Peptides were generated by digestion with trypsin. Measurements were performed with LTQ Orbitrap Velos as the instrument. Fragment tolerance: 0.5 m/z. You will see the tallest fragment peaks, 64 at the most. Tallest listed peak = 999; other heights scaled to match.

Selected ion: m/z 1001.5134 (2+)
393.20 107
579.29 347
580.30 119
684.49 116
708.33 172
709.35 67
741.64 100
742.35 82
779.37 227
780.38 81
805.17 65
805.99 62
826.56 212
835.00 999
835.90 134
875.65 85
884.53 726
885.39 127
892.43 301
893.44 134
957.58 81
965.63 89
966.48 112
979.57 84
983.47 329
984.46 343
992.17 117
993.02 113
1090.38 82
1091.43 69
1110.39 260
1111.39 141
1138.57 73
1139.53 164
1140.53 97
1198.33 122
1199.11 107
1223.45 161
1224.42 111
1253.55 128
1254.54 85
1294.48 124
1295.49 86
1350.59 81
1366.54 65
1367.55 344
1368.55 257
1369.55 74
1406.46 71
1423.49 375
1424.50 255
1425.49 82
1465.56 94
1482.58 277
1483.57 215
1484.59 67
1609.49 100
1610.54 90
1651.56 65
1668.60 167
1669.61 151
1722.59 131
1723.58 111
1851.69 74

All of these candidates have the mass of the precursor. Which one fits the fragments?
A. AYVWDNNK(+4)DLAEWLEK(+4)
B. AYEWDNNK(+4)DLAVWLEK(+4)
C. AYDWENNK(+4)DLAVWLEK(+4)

Best fit: A
Series b and y, matched ions: 23 for A, 14 for B and 15 for C.

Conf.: 0.99
Assigned peaks:
y3	393.20
y4	579.29
y5	708.33
y6	779.37
y7	892.43
y9	1139.53
y10	1253.55
y11	1367.55
y11^2	684.49
y12	1482.58
y13	1668.60
y13^2	835.00
y14^2	884.53
b9	1110.39
b10	1223.45
b11	1294.48
b12	1423.49
b13	1609.49
b13^2	805.17
b14	1722.59
b15	1851.69
y11-17	1350.59
y12-17	1465.56
y13-17	1651.56
b12-17	1406.46
y4 isotope	580.30
y5 isotope	709.35
y6 isotope	780.38
y7 isotope	893.44
b9 isotope	1111.39
y9 isotope	1140.53
b10 isotope	1224.42
y10 isotope	1254.54
b11 isotope	1295.49
y11 isotope	1368.55
b12 isotope	1424.50
y12 isotope	1483.57
b13 isotope	1610.54
y13 isotope	1669.61
b14 isotope	1723.58